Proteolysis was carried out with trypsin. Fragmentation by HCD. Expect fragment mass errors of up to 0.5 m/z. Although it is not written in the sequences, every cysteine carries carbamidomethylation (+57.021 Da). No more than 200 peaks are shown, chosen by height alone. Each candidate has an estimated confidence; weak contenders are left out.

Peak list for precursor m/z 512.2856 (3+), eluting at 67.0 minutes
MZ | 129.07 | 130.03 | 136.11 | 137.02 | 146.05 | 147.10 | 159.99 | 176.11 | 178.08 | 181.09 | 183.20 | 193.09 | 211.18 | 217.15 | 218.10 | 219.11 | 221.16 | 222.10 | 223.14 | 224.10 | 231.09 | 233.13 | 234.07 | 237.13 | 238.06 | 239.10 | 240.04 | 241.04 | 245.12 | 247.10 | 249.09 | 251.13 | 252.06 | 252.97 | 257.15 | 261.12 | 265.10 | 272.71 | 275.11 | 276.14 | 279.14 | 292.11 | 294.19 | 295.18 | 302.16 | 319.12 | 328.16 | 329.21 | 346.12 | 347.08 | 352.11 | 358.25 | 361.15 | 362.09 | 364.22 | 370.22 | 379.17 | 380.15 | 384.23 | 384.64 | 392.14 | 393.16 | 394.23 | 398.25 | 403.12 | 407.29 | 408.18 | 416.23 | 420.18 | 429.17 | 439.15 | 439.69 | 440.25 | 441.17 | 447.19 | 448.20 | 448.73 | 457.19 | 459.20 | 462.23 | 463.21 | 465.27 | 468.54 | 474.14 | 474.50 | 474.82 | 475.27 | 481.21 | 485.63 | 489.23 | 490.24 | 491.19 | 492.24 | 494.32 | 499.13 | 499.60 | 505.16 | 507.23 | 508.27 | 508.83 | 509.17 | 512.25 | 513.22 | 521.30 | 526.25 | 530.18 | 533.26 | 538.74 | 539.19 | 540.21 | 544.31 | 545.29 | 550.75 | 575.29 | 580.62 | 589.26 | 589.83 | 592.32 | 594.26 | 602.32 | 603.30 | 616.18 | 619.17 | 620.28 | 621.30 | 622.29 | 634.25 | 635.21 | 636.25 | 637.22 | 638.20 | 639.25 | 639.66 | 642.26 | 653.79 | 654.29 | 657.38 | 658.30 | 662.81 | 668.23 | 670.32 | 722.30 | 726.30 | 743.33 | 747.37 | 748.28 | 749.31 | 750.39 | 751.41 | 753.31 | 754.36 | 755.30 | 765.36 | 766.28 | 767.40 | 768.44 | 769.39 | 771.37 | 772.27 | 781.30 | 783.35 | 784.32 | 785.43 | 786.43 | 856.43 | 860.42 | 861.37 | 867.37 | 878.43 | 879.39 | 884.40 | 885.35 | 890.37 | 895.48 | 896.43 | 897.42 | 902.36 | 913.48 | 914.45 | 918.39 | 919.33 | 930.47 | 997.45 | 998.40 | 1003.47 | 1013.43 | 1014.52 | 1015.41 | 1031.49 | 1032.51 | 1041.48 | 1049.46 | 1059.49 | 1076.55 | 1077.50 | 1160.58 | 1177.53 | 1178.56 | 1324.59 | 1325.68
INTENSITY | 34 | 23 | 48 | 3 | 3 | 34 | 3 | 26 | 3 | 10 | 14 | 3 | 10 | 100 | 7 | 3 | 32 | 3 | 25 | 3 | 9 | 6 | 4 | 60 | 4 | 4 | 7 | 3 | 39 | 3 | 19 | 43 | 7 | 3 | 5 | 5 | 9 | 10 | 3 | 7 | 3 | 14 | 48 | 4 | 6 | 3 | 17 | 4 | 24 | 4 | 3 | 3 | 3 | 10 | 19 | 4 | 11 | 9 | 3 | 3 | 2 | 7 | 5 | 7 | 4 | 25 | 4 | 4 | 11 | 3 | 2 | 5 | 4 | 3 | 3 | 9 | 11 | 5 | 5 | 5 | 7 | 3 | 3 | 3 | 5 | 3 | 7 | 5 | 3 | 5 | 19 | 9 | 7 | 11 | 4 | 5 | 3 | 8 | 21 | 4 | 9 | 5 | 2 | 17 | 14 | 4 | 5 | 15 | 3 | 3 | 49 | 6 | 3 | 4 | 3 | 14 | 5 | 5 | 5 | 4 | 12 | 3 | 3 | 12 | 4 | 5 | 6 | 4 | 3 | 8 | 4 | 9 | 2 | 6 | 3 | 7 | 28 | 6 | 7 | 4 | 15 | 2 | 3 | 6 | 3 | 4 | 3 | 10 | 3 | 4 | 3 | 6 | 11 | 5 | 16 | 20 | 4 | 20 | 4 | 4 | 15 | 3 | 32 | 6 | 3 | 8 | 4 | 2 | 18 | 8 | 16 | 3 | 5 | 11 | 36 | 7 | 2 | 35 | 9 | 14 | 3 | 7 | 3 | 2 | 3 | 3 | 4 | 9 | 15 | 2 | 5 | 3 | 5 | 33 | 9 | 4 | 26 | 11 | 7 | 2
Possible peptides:
1) IPFTYQQLHIFK (0.99)
Calculated mass: 1533.8344 Da | Precursor error: +0.4 ppm | Matched intensity: 32% | Cleavages seen: 10 of 11 | Measured neutral mass: 1533.835 Da | Order taken from the database: I1-P2
Interpreted peaks: 129.07 y1-H2O, 136.11 imm(Y), 147.10 y1, 183.20 a2, 211.18 b2, 272.71 y4 2+, 294.19 y2, 358.25 b3, 407.29 y3, 408.18 y3 isotope, 459.20 b4, 526.25 y4-H2O, 538.74 y8 2+, 544.31 y4, 545.29 y4 isotope, 589.26 y9 2+, 622.29 b5, 657.38 y5, 658.30 y5 isotope, 750.39 b6, 751.41 b6 isotope, 768.44 y6-NH3, 769.39 y6-NH3 isotope, 785.43 y6, 786.43 y6 isotope, 860.42 b7-H2O, 878.43 b7, 879.39 b7 isotope, 913.48 y7, 914.45 y7 isotope, 1076.55 y8, 1077.50 y8 isotope, 1177.53 y9, 1178.56 y9 isotope, 1324.59 y10, 1325.68 y10 isotope